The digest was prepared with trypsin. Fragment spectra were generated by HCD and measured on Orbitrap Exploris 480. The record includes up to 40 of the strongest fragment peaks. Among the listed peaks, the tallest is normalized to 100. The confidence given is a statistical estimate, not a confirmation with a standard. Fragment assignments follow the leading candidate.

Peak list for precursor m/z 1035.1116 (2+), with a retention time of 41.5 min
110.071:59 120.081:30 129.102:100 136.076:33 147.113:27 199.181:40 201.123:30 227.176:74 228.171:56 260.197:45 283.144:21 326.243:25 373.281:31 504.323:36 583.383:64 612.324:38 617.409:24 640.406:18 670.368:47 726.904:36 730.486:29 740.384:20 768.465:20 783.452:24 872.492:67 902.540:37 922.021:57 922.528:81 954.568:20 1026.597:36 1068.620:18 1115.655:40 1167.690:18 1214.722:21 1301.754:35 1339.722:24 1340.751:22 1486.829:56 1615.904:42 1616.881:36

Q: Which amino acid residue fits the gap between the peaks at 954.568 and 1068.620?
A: Observed difference: 114.052. Matching residue: asparagine (N). Residue mass: 114.043.

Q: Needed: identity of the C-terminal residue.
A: Lysine [K].

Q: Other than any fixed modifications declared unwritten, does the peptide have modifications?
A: No.

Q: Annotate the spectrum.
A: {"y1 +K": 147.11, "y2 +I": 260.20, "y3 +I": 373.28, "y4 +M": 504.32, "y5 +L": 617.41, "y6 +I": 730.49, "y8 +GD": 902.54, "y10 +NV": 1115.66, "y11 +V": 1214.72, "y12 +S": 1301.75, "y14 +GQ": 1486.83, "y16 2+ +KE": 872.49, "y17 2+ +V": 922.02, "b2 +II": 227.18, "b3 +V": 326.24, "b5 +KE": 583.38, "b6 +G": 640.41, "b7 +Q": 768.47, "b9 +SV": 954.57, "b10 +N": 1068.62, "b11 +V": 1167.69, "b13 +GD": 1339.72, "b13 2+": 670.37, "b14 2+ +I": 726.90, "b15 2+ +L": 783.45, "y1-H2O": 129.10, "a2": 199.18, "precursor-NH3 2+": 1026.60, "int VK": 228.17, "y17 2+ isotope": 922.53}

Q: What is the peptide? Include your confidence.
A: IIVKEGQSVNVGDILMIIK, 99%

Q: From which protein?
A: Pyruvate carboxylase subunit B (pycB, Q6M0D1, Methanococcus maripaludis), residues 551 to 569.

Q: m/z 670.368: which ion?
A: m/z 670.368 is due to b13 2+, that is, the first 13 residues (IIVKEGQSVNVGD), charge 2+.

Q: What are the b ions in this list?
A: b2, b3, b5, b6, b7, b9, b10, b11, b13, b14 and b15.